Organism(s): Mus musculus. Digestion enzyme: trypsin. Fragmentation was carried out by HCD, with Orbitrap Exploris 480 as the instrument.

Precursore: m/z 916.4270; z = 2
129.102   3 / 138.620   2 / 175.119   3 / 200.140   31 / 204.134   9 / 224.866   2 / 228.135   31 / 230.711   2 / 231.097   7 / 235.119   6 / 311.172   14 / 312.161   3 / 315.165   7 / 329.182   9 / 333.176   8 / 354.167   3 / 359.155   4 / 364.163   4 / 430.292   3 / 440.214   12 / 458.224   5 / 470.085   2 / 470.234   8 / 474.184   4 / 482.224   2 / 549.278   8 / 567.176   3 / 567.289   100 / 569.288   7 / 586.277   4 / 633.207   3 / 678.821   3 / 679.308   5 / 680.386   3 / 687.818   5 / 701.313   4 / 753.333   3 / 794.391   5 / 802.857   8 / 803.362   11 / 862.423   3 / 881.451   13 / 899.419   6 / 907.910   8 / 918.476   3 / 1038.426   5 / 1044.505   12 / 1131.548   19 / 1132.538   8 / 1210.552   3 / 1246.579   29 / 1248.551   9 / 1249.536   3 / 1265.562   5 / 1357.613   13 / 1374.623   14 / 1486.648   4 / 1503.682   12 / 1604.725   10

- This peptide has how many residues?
  Its length is 16 residues.

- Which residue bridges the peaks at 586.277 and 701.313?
  The gap amounts to 115.036; the matching residue is asparagine (N) with deamidation at residue mass 115.027.

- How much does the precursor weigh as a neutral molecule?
  Mass (neutral) 1830.839 Da, computed as (m/z − 1.00728) × 2.

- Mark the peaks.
  129.102 → y1-18
200.140 → a2
204.134 → y2
228.135 → b2
231.097 → int(TE)
235.119 → int(PH)
311.172 → b3-18
312.161 → b3-17
315.165 → y3-18
329.182 → b3
333.176 → y3
359.155 → int(TEQ)
364.163 → int(PHE)
440.214 → b4-18
458.224 → b4
470.234 → y4
474.184 → int(TEQN[Deamidated])
549.278 → y5-18
567.289 → y5
586.277 → b5
678.821 → y12-18(2+)
679.308 → y12-17(2+)
687.818 → y12(2+)
701.313 → b6
802.857 → y14(2+)
803.362 → y14(2+) 13C
881.451 → y8
907.910 → prec-17(2+)
1038.426 → b9
1044.505 → y9
1131.548 → y10
1246.579 → y11
1248.551 → b11-17
1265.562 → b11
1357.613 → y12-17
1374.623 → y12
1486.648 → y13-17
1503.682 → y13
1604.725 → y14

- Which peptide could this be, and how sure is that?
  - NLTEQN[Deamidated]SYSNIPHEGK [99%]

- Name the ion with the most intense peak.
  The m/z 567.289 peak is y5, meaning the last 5 residues (PHEGK), charge 1+.

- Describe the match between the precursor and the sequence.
  Expected m/z 916.4265; deviation +0.6 ppm.

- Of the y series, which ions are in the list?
  y2, y3, y4, y5, y8, y9, y10, y11, y12, y13 and y14.